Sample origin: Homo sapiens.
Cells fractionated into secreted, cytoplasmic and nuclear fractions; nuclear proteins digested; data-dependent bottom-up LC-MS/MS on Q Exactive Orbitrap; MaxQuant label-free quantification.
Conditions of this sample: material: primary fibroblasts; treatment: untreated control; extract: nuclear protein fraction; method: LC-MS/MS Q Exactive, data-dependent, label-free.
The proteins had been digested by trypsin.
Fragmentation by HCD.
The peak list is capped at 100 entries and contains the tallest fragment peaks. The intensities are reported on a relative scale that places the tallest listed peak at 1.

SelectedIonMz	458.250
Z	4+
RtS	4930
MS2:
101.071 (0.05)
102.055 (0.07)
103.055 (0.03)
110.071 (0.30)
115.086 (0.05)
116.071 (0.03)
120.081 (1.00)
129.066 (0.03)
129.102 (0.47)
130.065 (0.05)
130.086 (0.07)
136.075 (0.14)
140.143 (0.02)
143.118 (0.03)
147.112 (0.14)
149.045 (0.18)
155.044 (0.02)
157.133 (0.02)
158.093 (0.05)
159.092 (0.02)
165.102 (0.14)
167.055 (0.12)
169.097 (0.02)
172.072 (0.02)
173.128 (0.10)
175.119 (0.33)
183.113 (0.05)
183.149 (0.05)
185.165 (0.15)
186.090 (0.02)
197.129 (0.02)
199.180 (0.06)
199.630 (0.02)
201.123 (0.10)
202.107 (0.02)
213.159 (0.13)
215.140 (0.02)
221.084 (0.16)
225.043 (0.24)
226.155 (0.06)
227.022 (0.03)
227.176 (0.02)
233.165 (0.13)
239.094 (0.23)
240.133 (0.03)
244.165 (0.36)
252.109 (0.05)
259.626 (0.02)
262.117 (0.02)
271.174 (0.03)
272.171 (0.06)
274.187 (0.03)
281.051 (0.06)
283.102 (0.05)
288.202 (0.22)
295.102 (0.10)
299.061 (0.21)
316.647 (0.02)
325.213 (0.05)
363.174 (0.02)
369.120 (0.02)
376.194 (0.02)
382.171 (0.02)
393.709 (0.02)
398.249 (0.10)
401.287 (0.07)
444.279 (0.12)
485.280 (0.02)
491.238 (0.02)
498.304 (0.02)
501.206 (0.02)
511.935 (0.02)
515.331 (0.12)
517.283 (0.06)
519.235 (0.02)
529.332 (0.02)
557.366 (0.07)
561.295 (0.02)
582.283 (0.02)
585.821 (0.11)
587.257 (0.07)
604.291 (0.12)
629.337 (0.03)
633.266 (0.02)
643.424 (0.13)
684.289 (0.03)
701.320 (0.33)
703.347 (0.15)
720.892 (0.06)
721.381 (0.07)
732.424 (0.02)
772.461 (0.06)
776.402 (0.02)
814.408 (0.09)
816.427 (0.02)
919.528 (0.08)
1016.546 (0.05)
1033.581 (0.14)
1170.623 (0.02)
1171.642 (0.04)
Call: IFQGNVHNFEKNLLR at M+1 80% or IFQGN[+0.9840]VHNFEKNLLR 10%
From protein: U5 small nuclear ribonucleoprotein 40 kDa protein (SNRNP40, Q96DI7) | Residues: 276-290 | Organism: Homo sapiens
Peak labels for the leading candidate:
101.071	immonium Q
102.055	immonium E
110.071	immonium H
120.081	immonium F
158.093	y1-NH3
175.119	y1
233.165	a2
271.174	y2-NH3
288.202	y2
401.287	y3
498.304	y4-NH3
515.331	y4
585.821	y9++
643.424	y5
720.892	y12++
772.461	y6
776.402	y13-NH3++
919.528	y7
1016.546	y8-NH3
1033.581	y8
1170.623	y9